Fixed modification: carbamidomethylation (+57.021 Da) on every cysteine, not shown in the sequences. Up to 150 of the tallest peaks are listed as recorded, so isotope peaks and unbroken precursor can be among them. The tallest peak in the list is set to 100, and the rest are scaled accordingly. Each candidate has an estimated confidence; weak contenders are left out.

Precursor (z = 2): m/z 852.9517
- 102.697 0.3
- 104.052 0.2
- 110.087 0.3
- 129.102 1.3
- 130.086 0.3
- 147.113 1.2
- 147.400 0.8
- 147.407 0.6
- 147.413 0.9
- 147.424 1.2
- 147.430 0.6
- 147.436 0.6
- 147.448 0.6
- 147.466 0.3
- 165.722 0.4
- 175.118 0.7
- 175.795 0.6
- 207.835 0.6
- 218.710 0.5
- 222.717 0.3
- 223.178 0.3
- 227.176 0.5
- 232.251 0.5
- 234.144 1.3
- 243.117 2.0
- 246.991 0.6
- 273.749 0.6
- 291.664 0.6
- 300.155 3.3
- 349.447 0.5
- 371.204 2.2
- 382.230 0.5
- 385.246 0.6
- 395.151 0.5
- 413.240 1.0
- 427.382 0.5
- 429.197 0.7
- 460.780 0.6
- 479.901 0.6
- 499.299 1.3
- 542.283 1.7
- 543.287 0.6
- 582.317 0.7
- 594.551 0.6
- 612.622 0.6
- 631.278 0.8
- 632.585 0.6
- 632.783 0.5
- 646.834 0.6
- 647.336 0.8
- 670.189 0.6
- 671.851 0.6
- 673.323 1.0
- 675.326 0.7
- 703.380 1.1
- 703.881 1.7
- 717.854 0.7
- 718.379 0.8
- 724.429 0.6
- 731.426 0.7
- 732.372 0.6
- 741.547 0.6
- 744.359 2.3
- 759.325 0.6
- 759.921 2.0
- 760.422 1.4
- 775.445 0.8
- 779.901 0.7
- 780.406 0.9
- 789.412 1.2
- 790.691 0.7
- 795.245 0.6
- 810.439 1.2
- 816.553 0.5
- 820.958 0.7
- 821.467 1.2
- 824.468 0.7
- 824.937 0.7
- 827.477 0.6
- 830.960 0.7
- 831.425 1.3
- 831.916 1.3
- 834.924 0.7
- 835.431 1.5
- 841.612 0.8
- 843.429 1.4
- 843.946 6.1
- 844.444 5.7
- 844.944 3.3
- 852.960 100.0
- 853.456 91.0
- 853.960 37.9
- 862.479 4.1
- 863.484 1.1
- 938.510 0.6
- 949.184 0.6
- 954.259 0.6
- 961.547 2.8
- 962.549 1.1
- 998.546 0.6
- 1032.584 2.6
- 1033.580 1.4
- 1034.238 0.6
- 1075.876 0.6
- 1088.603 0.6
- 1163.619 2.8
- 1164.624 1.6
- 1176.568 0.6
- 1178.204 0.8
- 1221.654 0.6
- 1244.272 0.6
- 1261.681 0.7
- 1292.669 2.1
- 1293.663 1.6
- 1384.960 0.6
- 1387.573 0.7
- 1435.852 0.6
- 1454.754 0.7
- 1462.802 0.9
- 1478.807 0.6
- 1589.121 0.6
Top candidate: ADILEMAVSYLKHSK (0.99)
Modifications: none; Elemental formula: C76H125N19O23S; Intensity explained: 19%; Order not shown by the fragments: A1-D2, Y10-L11
Ions assigned: 147.113 y1, 234.144 y2, 371.204 y3, 499.299 y4, 775.445 y6, 862.479 y7, 961.547 y8, 1032.584 y9, 1163.619 y10, 582.317 y10++, 1292.669 y11, 646.834 y11++, 703.380 y12++, 759.921 y13++, 300.155 b3, 413.240 b4, 542.283 b5, 673.323 b6, 744.359 b7, 843.429 b8, 779.901 b14++, 129.102 y1-H2O, 130.086 y1-NH3, 385.246 a4, 843.946 precursor-H2O++, 227.176 internal-IL, 104.052 immonium M, 543.287 b5 13C, 647.336 y11++ 13C, 703.881 y12++ 13C, 760.422 y13++ 13C, 780.406 b14++ 13C, 844.444 precursor-H2O++ 13C, 844.944 precursor-H2O++ 13C2, 863.484 y7 13C, 962.549 y8 13C, 1033.580 y9 13C, 1164.624 y10 13C, 1293.663 y11 13C

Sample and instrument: The sample: run type: standard. The spectra were recorded with HCD fragmentation. The peptides are synthetic standards.